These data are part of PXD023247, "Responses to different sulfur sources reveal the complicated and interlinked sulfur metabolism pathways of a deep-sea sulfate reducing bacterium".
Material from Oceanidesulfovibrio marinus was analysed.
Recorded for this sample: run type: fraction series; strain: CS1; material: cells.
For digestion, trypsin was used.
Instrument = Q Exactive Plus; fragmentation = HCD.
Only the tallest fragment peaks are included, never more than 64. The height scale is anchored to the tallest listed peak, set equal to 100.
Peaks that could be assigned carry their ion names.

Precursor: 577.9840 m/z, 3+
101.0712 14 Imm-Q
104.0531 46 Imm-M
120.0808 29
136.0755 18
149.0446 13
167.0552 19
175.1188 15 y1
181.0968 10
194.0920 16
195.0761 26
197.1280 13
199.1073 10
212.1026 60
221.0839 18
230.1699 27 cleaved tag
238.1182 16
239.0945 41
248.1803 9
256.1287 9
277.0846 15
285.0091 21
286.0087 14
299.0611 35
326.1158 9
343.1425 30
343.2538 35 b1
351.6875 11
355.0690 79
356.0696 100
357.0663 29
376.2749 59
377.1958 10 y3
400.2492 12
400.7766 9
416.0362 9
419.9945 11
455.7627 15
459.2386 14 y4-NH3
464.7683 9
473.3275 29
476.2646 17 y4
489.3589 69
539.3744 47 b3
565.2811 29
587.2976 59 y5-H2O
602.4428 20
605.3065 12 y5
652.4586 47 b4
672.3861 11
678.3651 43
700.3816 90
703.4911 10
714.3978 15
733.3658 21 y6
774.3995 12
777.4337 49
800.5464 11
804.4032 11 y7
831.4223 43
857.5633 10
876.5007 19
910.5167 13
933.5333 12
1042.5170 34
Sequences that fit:
1) [TMT6plex]-IPVIM[Oxidation]EAQEVMAR (prob. 99%)
Modifications: a TMT 6/10/11-plex tag on the N-terminus and oxidation on M5
Mass error: +2.3 ppm
Intensity explained: 22%
Backbone bonds with an ion: 9 of 12
Protein: Small ribosomal subunit protein uS4 (rpsD, A0A6P1ZCP6)
Protein positions: 154-166
Species: Oceanidesulfovibrio marinus
Precursor neutral mass: 1730.930 Da
Another precursor seems to contribute: [TMT6plex]-GYDIVVGPTILK[TMT6plex] (3+, m/z 578.36): y1 376.2749, y2 489.3589, b3 565.2811, y3 602.4428, b4 678.3651, y4 703.4911, b5 777.4337, y5 800.5464, y6 857.5633, b6 876.5007